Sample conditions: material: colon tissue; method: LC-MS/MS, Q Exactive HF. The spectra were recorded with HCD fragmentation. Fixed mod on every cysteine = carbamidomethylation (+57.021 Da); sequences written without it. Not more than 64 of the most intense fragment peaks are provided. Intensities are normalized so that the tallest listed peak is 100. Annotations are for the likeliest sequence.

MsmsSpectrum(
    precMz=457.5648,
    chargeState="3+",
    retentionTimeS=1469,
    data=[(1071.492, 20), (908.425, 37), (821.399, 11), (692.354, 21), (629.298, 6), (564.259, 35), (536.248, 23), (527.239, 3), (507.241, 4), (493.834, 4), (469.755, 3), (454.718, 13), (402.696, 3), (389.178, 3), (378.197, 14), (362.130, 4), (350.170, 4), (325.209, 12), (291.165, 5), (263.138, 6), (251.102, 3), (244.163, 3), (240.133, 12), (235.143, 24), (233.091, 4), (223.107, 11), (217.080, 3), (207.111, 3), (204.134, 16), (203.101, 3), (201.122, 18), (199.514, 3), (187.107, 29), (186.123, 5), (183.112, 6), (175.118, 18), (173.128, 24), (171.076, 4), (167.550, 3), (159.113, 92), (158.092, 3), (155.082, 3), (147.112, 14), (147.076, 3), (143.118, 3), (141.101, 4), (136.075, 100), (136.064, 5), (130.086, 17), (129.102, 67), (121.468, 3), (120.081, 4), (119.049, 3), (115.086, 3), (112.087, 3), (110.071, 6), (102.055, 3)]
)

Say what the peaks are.
y1 (147.112) | y2 (204.134) | y3 (291.165) | y4 (378.197) | y5 (507.241) | y6 (564.259) | y7 (692.354) | y8 (821.399) | y9 (908.425) | y9++ (454.718) | y10 (1071.492) | y10++ (536.248) | y12++ (629.298) | b2 (201.122) | y1-H2O (129.102) | y1-NH3 (130.086) | y2-H2O (186.123) | y2-NH3 (187.107) | y10-H2O++ (527.239) | b2-H2O (183.112) | a2 (173.128) | int SE (217.080) | int YS-CO (223.107) | int YS-H2O (233.091) | int VY-CO (235.143) | int YS (251.102) | int VY (263.138) | int SVY (350.170) | immonium E (102.055) | immonium Y (136.075)

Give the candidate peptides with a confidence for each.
{"ISVYSEKGESSGK": 0.99}